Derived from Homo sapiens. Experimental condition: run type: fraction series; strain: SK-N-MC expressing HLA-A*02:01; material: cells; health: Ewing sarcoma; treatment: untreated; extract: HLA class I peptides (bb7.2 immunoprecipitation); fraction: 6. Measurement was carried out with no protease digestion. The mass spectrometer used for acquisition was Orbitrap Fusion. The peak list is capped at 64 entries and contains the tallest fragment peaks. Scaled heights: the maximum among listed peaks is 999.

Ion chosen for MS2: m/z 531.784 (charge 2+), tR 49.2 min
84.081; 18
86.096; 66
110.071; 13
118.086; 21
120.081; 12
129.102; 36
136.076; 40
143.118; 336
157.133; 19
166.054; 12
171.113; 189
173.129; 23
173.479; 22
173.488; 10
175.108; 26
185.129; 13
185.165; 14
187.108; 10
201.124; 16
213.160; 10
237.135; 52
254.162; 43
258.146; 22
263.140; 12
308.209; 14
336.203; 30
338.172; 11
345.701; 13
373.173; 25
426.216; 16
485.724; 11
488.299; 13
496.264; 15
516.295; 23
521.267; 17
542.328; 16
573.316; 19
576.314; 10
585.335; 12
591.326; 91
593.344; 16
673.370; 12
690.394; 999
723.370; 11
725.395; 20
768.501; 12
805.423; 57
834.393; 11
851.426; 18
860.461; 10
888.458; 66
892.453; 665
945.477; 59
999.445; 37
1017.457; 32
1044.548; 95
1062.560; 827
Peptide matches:
1. AVSDPRVYGV [99%]
Mods: none
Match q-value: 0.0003
Precursor neutral mass: 1061.553 Da
Ion assignments:
- 118.086: y1
- 136.076: Y immonium
- 143.118: a2
- 171.113: b2
- 175.108: y2
- 187.108: VS internal
- 254.162: PR internal
- 258.146: b3
- 263.140: VY internal
- 338.172: y3
- 345.701: y6++
- 373.173: b4
- 496.264: y9++
- 516.295: PRVY internal
- 573.316: PRVYG internal
- 576.314: y5-NH3
- 593.344: y5
- 673.370: y6-NH3
- 690.394: y6
- 725.395: b7
- 805.423: y7
- 860.461: a8
- 888.458: b8
- 892.453: y8
- 945.477: b9
- 1062.560: p